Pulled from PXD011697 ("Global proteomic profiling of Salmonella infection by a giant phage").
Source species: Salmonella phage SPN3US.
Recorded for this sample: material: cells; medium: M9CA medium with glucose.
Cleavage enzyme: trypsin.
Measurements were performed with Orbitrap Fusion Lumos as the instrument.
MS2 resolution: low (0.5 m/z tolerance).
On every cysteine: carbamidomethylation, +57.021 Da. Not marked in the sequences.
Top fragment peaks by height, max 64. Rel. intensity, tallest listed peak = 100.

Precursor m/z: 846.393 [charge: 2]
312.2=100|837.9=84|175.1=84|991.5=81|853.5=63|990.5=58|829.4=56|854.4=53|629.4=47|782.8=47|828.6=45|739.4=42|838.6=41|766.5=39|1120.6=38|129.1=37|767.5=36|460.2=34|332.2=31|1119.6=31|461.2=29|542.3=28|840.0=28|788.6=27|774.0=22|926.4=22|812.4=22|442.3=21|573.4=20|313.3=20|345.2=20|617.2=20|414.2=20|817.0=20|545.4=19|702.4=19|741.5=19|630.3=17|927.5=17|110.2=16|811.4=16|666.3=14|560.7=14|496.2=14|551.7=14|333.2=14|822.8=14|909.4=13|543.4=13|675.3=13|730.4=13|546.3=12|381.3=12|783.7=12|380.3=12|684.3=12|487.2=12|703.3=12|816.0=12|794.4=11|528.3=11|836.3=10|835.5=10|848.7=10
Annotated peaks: y1 175.1 | y2 312.2 | y4 542.3 | y5 629.4 | y6 766.5 | y7 853.5 | y8 990.5 | y9 1119.6 | y13^2+ 782.8 | b3 345.2 | b4 460.2 | b5 573.4 | b6 702.4 | b8 926.4 | b4-18 442.3 | b6-18 684.3 | b8-17 909.4 | a5 545.4 | a7 811.4 | precursor-18^2+ 837.9 | imm. H 110.2 | y4 isotope 543.4 | y5 isotope 630.3
Possible peptides:
#1 KSEDIEHSHSTEHR: 0.99
Modified residues: none
Formula: C68H106N24O27
Explained intensity: 46%
Bonds covered: 11 of 13
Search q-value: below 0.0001